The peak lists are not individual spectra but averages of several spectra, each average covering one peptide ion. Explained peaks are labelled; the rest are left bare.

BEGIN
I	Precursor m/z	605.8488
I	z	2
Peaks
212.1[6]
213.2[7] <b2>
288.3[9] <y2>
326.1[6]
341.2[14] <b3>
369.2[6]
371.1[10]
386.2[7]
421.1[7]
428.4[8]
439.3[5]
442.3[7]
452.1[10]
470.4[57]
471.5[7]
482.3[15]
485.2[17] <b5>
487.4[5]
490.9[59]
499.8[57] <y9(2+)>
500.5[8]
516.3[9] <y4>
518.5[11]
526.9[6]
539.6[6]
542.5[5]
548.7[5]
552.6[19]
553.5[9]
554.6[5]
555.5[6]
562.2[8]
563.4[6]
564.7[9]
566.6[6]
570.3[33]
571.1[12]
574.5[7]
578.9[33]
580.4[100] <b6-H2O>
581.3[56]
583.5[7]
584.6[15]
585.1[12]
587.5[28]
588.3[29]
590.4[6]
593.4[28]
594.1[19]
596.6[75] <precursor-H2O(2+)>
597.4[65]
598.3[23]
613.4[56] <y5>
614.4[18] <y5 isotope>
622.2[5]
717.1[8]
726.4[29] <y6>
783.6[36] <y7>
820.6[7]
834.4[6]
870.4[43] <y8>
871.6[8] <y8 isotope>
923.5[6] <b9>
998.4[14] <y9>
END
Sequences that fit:
1. LVQSGIPNNLR (prob. 0.99)
Calculated mass: 1209.6830 Da
Matched intensity: 41%
Bonds covered: 7 of 10
Protein match: GTPase-activating protein gyp2 (gyp2, O94711)
Residues: 212-222
Protein's organism: Schizosaccharomyces pombe
Stretches of unproven order: L1-V2, L10-R11

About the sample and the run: Taxonomy: Schizosaccharomyces pombe. Precursor fragmentation: CID. Low-resolution MS/MS; allow 0.5 m/z on fragment masses.